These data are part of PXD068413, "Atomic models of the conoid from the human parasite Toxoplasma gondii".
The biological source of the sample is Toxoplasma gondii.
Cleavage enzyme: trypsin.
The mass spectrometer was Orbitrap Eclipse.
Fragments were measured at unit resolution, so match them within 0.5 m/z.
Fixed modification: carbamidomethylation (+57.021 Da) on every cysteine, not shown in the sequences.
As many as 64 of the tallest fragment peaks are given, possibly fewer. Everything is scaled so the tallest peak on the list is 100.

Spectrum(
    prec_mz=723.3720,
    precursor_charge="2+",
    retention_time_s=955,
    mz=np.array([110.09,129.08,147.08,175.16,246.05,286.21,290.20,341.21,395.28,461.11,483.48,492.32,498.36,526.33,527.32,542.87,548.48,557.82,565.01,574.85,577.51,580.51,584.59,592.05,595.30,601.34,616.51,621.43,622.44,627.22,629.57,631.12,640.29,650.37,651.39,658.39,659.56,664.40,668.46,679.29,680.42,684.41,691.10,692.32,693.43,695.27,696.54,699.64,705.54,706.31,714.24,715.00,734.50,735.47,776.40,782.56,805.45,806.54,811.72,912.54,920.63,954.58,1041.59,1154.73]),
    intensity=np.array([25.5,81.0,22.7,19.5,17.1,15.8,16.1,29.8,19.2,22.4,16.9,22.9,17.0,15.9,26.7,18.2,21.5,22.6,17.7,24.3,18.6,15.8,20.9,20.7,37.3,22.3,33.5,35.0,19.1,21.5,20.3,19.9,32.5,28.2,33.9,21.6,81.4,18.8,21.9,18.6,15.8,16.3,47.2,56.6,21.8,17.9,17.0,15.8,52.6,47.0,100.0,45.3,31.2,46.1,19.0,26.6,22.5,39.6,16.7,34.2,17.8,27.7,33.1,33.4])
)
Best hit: KYIESGALGADHGK
Conf.: 99%
Modifications: none
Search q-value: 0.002
Measured neutral mass: 1444.729 Da
Order taken from the database: G6-G9, A10-D11, H12-G13
Marked peaks:
147.08: y1
341.21: y3
527.32: y5
912.54: y10
1041.59: y11
1154.73: y12
659.56: y13 2+
621.43: b5
714.24: p-H2O 2+
110.09: immonium H
622.44: b5 isotope